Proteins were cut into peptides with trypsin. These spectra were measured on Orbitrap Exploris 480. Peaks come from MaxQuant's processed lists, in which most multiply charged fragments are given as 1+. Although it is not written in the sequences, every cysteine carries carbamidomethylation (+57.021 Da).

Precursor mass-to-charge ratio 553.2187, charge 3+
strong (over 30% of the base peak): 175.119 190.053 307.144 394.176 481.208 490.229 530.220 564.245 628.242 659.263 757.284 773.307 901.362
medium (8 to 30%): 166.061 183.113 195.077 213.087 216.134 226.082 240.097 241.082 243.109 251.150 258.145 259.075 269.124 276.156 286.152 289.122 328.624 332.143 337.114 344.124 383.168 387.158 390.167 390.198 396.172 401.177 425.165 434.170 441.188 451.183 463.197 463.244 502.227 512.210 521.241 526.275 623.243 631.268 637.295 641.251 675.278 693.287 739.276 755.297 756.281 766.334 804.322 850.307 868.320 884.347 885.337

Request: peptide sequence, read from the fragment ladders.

In neutral form, the 3+ precursor at m/z 553.2187 has a mass of 1656.634 Da.

Take water plus a proton (19.018) as the start and read the y series from the C-terminus:
y2 307.144: +288.126 = a gap that could be C(+57.02) + K
y3 394.176: +87.032 = S
y4 481.208: +87.032 = S
y5 628.242: +147.034 = M(+15.99)
y6 757.284: +129.042 = E
y7 885.337: +128.053 = Q
Taking the last y ion from MH+ leaves 772.30 = a gap, not read here

From the N-terminus, the b series, with one proton (1.007) as its origin:
b2 286.152: +285.145 = a gap that could be E + R, or V + W
b3 401.177: +115.025 = D
b4 530.220: +129.043 = E
b5 659.263: +129.043 = E
b6 773.307: +114.044 = N
b7 901.362: +128.055 = Q

Together the steps give [285.145]DEENQEM(ox)SS[288.126], with each open stretch written as its mass.

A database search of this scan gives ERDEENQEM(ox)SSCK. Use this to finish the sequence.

The gap of 285.145 is ER, calculated 285.144.
The gap of 288.126 is C(cam)K, calculated 288.126.
Whole peptide: calculated 1656.636 Da, measured 1656.634.

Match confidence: 99%
Annotated peaks:
y2 307.144
y3 394.176
y4 481.208
y5 628.242
y6 757.284
y7 885.337
b2 286.152
b3 401.177
b4 530.220
b5 659.263
b6 773.307
b6 2+ 387.158
b7 901.362
b7 2+ 451.183
b12 2+ 756.281
y4-H2O 463.197
y5-CH4SO 564.245
y6-CH4SO 693.287
y6-H2O 739.276
y7-NH3 868.320
y7-H2O 2+ 434.170
b2-NH3 269.124
b3-H2O 383.168
b4-H2O 512.210
b5-H2O 641.251
b6-H2O 755.297
b7-NH3 884.347
a4 502.227
a5 631.268
internal NQ 243.109